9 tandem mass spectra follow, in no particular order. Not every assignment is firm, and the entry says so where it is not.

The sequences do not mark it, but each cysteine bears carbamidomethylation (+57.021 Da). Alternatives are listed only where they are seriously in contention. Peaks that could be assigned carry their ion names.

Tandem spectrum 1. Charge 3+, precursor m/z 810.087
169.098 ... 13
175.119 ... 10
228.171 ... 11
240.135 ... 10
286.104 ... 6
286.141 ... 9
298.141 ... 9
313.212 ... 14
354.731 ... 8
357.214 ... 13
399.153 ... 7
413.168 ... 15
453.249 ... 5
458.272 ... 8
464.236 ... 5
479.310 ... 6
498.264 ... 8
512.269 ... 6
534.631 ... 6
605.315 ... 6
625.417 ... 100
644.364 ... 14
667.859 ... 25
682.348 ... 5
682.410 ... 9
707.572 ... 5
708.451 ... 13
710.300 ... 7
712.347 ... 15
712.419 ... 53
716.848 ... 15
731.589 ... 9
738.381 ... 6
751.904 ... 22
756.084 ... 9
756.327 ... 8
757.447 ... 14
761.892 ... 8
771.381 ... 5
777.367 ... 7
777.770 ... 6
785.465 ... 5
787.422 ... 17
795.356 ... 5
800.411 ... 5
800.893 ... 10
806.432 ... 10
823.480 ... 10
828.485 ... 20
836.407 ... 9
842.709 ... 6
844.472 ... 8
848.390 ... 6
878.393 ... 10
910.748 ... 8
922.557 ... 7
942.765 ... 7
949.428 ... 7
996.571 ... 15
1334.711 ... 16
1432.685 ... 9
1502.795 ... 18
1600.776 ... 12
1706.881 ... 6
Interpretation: unassigned
Precursor neutral mass: 2427.239 Da

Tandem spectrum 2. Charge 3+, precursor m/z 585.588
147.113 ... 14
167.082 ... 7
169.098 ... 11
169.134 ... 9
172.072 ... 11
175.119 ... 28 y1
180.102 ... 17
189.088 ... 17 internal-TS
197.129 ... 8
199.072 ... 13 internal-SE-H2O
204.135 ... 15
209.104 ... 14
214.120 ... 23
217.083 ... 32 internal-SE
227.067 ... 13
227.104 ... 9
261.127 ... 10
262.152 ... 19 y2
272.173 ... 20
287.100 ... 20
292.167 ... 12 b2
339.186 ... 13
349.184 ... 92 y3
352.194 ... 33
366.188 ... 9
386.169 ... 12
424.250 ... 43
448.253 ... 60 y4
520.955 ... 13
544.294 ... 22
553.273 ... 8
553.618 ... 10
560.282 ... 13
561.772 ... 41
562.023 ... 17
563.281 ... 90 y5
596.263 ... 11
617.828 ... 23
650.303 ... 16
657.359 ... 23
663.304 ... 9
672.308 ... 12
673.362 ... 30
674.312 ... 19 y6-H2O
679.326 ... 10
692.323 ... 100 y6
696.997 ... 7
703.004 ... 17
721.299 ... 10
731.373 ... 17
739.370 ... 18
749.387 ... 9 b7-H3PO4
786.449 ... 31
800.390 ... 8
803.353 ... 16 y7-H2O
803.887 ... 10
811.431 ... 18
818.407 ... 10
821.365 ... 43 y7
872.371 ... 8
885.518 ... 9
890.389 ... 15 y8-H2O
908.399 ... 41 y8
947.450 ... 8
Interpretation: YKS[Phospho]TTSVSEEDVSSR (35%); else YKSTTS[Phospho]VSEEDVSSR (25%); else YKSTT[Phospho]SVSEEDVSSR (20%); else YKST[Phospho]TSVSEEDVSSR (15%)
The fragments leave the site open.
Precursor neutral mass: 1753.742 Da

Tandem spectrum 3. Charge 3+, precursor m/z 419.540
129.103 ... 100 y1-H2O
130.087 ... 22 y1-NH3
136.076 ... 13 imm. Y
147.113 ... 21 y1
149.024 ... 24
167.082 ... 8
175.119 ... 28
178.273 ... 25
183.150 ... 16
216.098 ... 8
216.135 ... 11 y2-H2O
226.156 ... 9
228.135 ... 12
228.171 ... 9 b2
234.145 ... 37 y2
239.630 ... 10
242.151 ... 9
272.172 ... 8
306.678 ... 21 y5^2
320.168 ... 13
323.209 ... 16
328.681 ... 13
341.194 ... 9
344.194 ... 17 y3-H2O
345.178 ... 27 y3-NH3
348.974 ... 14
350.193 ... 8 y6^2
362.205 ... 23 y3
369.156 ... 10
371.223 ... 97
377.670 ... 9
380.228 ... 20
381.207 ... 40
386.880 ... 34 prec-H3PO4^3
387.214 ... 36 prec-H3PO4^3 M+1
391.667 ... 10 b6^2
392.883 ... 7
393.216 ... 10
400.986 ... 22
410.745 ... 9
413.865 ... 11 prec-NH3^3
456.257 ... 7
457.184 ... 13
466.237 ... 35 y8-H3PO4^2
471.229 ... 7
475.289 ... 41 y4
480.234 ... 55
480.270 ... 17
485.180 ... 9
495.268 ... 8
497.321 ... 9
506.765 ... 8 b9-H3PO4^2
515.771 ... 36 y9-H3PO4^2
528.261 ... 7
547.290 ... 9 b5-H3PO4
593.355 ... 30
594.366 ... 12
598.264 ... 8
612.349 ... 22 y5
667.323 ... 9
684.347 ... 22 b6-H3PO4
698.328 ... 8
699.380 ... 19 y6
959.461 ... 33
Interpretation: KVS[Phospho]YSHIQSK (98%)
Precursor neutral mass: 1255.598 Da

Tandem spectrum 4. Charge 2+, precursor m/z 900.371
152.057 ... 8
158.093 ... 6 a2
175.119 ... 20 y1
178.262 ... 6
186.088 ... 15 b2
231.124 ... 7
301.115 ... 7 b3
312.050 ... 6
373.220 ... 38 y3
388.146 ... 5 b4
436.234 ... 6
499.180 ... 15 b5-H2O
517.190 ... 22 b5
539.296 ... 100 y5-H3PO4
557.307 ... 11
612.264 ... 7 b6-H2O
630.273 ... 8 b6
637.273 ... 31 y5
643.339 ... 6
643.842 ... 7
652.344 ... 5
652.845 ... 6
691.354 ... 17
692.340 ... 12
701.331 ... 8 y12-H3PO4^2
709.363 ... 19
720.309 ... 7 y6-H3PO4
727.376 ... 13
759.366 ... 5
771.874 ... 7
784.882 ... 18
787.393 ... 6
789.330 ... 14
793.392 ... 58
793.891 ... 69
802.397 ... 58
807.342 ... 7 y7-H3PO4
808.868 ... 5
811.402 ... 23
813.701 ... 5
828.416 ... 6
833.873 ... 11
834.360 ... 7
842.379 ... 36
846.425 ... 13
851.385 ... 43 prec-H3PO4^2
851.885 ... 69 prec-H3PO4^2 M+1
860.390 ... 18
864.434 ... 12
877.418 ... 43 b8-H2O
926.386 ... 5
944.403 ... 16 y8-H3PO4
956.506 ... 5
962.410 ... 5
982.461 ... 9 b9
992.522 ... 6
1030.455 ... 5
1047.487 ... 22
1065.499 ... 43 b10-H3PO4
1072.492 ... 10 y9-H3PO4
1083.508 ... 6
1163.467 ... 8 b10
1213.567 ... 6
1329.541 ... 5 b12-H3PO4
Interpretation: NADSEIKHST[Phospho]PS[Phospho]PTR (98%)
Precursor neutral mass: 1798.727 Da

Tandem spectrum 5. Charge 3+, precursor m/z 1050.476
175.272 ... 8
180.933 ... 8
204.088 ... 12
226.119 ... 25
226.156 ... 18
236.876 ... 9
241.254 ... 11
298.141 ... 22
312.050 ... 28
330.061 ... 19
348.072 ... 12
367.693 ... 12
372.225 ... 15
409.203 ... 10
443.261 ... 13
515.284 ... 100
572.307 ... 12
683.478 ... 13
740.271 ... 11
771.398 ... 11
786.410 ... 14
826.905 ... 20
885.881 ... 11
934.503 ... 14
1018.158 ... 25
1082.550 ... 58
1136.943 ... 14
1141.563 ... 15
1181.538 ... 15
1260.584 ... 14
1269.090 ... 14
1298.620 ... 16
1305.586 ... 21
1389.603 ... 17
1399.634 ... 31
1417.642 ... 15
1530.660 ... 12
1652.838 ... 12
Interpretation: not identified
Precursor neutral mass: 3148.406 Da

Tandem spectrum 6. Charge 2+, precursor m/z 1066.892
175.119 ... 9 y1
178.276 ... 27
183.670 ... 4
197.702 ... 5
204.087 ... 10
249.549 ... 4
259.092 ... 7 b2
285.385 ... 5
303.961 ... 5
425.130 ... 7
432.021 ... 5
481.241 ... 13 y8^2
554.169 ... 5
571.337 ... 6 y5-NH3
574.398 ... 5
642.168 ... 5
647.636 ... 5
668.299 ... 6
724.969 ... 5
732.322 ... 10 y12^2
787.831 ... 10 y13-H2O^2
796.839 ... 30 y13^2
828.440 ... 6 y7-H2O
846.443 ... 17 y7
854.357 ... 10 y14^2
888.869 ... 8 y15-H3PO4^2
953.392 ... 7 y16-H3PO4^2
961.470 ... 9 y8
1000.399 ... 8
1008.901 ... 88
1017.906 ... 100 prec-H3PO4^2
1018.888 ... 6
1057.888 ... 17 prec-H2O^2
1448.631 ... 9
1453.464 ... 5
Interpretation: EES[Phospho]DEEEEDDEESGRLR (99%)
Precursor neutral mass: 2131.769 Da

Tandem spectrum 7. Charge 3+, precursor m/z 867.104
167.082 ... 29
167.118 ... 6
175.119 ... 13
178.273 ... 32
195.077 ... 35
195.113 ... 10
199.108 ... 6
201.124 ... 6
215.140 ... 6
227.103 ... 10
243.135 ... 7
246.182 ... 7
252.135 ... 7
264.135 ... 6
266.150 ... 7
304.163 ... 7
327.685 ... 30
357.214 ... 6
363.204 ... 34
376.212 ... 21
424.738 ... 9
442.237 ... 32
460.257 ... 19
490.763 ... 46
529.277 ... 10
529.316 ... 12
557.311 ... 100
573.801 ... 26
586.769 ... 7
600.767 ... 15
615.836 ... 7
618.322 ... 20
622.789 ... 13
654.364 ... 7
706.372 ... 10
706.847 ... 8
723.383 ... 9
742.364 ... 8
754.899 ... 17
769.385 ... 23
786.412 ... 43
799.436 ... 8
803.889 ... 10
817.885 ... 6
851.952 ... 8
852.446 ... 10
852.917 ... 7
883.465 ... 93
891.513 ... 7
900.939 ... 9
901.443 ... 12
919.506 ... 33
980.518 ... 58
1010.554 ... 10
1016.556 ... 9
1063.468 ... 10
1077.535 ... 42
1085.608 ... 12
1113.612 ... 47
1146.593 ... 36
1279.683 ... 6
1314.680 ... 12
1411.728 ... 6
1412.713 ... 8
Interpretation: unknown
Precursor neutral mass: 2598.290 Da

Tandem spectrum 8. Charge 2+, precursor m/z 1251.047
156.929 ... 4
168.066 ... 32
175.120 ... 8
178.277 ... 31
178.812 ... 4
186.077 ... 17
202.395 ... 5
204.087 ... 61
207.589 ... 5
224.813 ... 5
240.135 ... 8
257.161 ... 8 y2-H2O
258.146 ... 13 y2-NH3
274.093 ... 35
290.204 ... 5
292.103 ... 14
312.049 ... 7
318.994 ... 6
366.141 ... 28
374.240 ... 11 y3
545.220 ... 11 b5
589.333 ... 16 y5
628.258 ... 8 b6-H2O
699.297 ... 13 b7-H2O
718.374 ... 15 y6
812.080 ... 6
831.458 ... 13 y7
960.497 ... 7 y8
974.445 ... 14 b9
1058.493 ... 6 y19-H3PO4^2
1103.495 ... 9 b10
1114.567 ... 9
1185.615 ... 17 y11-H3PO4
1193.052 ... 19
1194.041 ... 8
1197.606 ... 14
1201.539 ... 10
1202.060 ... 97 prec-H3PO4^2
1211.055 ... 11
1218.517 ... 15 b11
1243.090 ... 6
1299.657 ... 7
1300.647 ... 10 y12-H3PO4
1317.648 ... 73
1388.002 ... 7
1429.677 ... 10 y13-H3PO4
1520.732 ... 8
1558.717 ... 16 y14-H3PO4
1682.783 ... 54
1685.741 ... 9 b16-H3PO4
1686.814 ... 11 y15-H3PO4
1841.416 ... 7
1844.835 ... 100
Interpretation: ASEQETAKEEDGS[Phospho]VELESQVQK (99%)
Precursor neutral mass: 2500.079 Da

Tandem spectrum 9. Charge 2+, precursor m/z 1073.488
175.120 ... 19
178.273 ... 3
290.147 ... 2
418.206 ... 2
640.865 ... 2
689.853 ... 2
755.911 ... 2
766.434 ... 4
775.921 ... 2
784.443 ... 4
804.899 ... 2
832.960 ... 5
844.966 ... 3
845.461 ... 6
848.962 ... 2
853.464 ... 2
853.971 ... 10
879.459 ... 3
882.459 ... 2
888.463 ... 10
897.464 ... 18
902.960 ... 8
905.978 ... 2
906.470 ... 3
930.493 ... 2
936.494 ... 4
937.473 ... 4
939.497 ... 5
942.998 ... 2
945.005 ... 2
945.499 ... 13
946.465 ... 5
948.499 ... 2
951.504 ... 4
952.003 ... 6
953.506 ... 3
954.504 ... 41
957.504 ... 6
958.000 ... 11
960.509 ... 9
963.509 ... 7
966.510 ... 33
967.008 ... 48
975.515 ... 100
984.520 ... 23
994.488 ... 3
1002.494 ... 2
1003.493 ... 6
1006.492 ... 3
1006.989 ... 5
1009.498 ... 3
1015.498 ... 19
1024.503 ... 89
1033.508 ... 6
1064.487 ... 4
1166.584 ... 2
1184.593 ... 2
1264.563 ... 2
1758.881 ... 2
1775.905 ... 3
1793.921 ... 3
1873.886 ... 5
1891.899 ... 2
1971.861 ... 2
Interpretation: unknown
Precursor neutral mass: 2144.961 Da

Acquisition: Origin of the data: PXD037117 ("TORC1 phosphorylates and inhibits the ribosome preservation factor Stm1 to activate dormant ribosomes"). The study covers Saccharomyces cerevisiae and Homo sapiens. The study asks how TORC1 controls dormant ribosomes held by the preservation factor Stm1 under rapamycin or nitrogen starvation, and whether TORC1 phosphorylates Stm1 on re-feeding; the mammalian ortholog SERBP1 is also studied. The peptides were measured on Orbitrap Fusion Lumos.